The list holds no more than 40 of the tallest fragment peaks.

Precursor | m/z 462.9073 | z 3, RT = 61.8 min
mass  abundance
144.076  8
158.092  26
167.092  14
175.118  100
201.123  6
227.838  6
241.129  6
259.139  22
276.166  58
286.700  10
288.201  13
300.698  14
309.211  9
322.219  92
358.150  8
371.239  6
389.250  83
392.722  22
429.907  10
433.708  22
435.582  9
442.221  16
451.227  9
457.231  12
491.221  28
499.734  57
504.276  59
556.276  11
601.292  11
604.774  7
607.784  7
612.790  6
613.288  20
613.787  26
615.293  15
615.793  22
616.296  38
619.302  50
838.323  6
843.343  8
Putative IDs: {"[+304.2071]-RRC[+47.9847]DDLTR": 0.90}
Modifications: a TMTpro tag on the N-terminus and trioxidation on C3 | Calculated mass: 1385.7006 Da | Precursor mass error: -0.4 ppm | Explained intensity: 61% | Backbone bonds with an ion: 6 of 7 | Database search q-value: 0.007 | Species: Homo sapiens | Observed mass: 1385.700 Da | Order taken from the database: R1-R2
Annotation:
m/z 158.092: y1-NH3
m/z 175.118: y1
m/z 259.139: y2-NH3
m/z 276.166: y2
m/z 300.698: b2-NH3²⁺
m/z 309.211: b2²⁺
m/z 371.239: y3-H2O
m/z 389.250: y3
m/z 433.708: b4-NH3²⁺
m/z 442.221: b4²⁺
m/z 457.231: prec-NH3³⁺
m/z 491.221: b5-NH3²⁺
m/z 499.734: b5²⁺
m/z 504.276: y4
m/z 556.276: b6²⁺
m/z 601.292: y5-H2O
m/z 619.302: y5

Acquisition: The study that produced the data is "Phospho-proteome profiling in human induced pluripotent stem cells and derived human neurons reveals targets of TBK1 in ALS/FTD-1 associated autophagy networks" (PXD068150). The sample was obtained from Homo sapiens. The study identifies TBK1 phosphorylation targets linked to ALS/FTD by comparing isogenic induced pluripotent stem cell lines with different TBK1 genotypes, both as proliferating stem cells and as induced excitatory neurons. Samples were multiplexed with TMTpro 18-plex labels and analysed by phosphoproteomics normalised to protein abundance. Sample details: method: TMTpro 18-plex, Orbitrap HCD MS2. Enzyme: trypsin. Fragmented using HCD.